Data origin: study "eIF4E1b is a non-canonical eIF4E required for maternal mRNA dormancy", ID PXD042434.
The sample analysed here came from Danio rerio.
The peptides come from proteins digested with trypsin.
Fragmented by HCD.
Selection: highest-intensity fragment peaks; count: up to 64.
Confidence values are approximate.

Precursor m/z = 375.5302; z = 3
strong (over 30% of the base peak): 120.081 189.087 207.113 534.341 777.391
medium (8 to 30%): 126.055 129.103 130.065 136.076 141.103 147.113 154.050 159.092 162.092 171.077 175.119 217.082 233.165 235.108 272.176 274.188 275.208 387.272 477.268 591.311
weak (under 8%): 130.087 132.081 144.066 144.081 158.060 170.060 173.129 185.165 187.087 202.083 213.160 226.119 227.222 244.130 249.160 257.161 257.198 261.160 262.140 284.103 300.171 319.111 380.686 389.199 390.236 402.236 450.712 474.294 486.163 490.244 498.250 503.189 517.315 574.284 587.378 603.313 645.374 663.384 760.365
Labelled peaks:
147.113 y1
275.208 y2
390.236 y3
477.268 y4
591.311 y5
777.391 y6
389.199 y6(2+)
235.108 b2
129.103 y1-H2O
130.087 y1-NH3
257.198 y2-H2O
574.284 y5-NH3
760.365 y6-NH3
380.686 y6-NH3(2+)
207.113 a2
503.189 int WNSD
120.081 imm F
159.092 imm W
Candidate peptides:
1. SFIWNSDKK: very strong, 99%
Modifications: none
Precursor mass error: +2.3 ppm
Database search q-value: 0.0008
Taxon: Danio rerio
Precursor neutral mass: 1123.569 Da
Stretches of unproven order: S1-F2